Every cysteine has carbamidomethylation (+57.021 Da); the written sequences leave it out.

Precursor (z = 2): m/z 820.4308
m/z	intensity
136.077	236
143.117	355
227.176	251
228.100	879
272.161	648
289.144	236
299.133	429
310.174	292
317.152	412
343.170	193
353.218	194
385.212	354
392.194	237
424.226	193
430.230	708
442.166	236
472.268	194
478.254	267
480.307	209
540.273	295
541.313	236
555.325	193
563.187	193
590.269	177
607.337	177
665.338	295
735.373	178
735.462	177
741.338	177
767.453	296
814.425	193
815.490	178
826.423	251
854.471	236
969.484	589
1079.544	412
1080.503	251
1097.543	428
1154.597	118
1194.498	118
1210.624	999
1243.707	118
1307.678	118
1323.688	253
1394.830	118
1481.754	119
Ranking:
1. ASSALIQDSLKESYK	90%
Modified residues: none; Matched intensity: 50%; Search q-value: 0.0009; Protein match: Cytoplasmic dynein 2 heavy chain 1 (Dync2h1, Q45VK7); Position in protein: 3465-3479; Measured neutral mass: 1638.847 Da; Order not shown by the fragments: A1-L5, S9-S13, Y14-K15
Identified fragments:
136.077: Y immonium
227.176: int LI
228.100: b3-H2O
272.161: int SAL
299.133: b4-H2O
310.174: y2
430.230: b5
540.273: y9-H2O++
854.471: y7
969.484: y8
1079.544: y9-H2O
1080.503: y9-NH3
1097.543: y9
1210.624: y10

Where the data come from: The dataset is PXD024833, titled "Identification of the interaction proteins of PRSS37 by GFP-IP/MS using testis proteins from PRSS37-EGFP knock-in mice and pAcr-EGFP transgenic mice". The sample was obtained from Mus musculus. Recorded for this sample: material: testis; genotype: PRSS37-EGFP knock-in heterozygous; extract: anti-GFP immunoprecipitation. Proteins were proteolysed with trypsin. These spectra were measured on TripleTOF 5600.